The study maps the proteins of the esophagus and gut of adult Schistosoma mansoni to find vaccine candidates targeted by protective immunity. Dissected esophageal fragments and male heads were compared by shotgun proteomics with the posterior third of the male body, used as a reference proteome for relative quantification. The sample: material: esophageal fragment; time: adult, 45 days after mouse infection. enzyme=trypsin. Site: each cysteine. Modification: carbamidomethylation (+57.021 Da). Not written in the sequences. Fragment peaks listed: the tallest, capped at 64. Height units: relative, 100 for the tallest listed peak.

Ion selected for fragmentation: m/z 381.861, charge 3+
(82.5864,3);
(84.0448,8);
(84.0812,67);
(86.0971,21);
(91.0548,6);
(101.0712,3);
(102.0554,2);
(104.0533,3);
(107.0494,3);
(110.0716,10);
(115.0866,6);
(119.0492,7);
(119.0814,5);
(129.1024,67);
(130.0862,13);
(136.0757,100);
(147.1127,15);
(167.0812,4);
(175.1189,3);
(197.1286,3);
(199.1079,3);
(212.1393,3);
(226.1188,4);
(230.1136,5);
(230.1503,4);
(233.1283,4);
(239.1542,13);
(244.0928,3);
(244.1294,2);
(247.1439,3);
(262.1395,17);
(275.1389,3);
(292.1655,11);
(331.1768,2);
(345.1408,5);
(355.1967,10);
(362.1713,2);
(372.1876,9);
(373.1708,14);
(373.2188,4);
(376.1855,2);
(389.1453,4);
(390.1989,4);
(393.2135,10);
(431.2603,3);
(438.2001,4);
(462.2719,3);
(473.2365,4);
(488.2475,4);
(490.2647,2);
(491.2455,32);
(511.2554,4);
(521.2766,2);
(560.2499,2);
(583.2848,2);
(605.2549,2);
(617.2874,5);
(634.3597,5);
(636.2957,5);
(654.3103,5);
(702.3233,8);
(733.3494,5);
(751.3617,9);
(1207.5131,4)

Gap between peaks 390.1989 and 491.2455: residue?
Spacing 101.0466 -> threonine (T), residue mass 101.0477.

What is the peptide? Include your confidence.
YKTPYTQDK
Conf.: 99%

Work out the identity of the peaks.
136.08 = Imm-Y, 129.10 = y1-H2O, 84.08 = Imm-K-NH3, 491.25 = y4, 262.14 = y2, 147.11 = y1, 373.17 = y3-NH3, 130.09 = y1-NH3, 292.17 = b2, 393.21 = b3, 751.36 = y6, 372.19 = y3-H2O, 84.04 = Imm-Q-NH3, 345.14 = int(TQD), 230.11 = int(TQ), 733.35 = y6-H2O, 654.31 = y5, 390.20 = y3, 473.24 = b4-NH3, 230.15 = int(KT), 462.27 = a4, 275.14 = b2-NH3, 244.09 = int(QD), 199.11 = int(TP), 212.14 = int(KT-H2O), 101.07 = Imm-Q, 244.13 = y2-H2O, 376.19 = y6++, 605.25 = int(PYTQD), 362.17 = int(TPY), 490.26 = b4